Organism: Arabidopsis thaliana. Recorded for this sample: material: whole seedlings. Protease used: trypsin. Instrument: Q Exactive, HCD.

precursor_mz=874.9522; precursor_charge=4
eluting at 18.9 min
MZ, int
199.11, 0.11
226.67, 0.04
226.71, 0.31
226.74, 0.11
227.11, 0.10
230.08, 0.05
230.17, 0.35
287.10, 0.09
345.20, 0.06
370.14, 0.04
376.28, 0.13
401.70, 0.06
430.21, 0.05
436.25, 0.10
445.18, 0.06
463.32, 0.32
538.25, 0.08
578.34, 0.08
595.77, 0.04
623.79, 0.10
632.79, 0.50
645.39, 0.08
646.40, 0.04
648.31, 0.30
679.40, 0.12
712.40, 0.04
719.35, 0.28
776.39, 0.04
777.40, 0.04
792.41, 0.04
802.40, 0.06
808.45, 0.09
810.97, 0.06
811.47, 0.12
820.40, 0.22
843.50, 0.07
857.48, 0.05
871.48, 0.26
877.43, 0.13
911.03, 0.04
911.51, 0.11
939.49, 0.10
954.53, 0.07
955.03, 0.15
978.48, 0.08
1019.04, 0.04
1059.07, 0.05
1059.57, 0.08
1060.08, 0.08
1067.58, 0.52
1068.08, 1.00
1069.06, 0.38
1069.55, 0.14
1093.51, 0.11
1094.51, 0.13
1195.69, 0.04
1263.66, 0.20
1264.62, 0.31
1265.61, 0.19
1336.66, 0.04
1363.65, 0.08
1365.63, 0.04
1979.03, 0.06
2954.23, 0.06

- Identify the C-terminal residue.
  Lysine (K).

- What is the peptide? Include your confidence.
  [TMT6plex]-DTSDATGTDNGVPESAEK[TMT6plex]PVQMETDSK[TMT6plex] (0.99)

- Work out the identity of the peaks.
  tag ion = 230.17; int. DNG = 287.10; b1 = 345.20; y1 = 376.28; y2 = 463.32; y3 = 578.34; int. SAEK[TMT6plex] = 645.39; int. SAEK[TMT6plex] iso1 = 646.40; b4 = 648.31; y4 = 679.40; b5 = 719.35; a6 = 792.41; b6-H2O = 802.40; y5 = 808.45; y10(2+) = 810.97; y10(2+) iso1 = 811.47; b6 = 820.40; int. PESAEK[TMT6plex] = 871.48; b7 = 877.43; y12(2+) = 911.03; y6 = 939.49; y13(2+) = 954.53; y13(2+) iso1 = 955.03; b8 = 978.48; y14(2+) = 1019.04; y15-NH3(2+) = 1059.07; y15-NH3(2+) iso1 = 1059.57; y15-NH3(2+) iso2 = 1060.08; y15(2+) = 1067.58; y15(2+) iso1 = 1068.08; b9 = 1093.51; b9 iso1 = 1094.51; y9 = 1263.66; b22-NH3(2+) = 1336.66; b12 = 1363.65

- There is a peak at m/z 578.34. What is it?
  Ion y3 is the peak at m/z 578.34: the last 3 residues (DSK), charge 1+.